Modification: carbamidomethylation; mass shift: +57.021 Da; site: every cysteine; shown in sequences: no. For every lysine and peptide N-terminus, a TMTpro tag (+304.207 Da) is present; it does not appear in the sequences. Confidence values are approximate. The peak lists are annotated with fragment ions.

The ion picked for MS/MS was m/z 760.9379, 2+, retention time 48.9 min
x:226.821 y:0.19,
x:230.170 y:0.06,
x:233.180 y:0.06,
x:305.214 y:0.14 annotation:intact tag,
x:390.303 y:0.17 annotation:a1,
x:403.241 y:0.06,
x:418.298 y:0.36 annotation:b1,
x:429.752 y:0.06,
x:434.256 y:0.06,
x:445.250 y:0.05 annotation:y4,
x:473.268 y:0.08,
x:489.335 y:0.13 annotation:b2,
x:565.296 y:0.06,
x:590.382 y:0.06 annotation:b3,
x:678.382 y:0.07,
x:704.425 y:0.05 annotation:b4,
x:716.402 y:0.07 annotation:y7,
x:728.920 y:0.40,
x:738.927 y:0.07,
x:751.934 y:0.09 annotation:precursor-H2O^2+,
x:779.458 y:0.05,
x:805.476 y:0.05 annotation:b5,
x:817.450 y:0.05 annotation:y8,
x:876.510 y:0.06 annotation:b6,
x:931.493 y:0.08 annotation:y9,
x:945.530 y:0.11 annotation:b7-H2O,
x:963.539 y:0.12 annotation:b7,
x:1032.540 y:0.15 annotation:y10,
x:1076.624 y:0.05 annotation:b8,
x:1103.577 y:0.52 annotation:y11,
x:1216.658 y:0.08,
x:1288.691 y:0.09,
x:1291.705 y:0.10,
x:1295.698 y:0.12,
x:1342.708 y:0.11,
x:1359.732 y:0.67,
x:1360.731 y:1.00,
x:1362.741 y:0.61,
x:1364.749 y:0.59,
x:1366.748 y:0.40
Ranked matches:
- IATNTASIAAQR - 0.99
Chemical formula: C58[13C]7H114N18[15N]2O21
Calculated monoisotopic mass: 1519.8643 Da
Bonds covered: 8 of 11
Measured neutral mass: 1519.861 Da
Stretches of unproven order: A9-R12

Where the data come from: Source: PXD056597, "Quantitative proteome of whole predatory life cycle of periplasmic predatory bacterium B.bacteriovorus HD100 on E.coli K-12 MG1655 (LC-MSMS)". The sample under study is from Bdellovibrio bacteriovorus HD100. The sample: strain: HD100 and K-12 MG1655; material: cell pellet; genotype: wild type; medium: Ca/HEPES buffer. Peptides were produced with trypsin as the protease. Measurements were performed with Orbitrap Fusion Lumos as the instrument.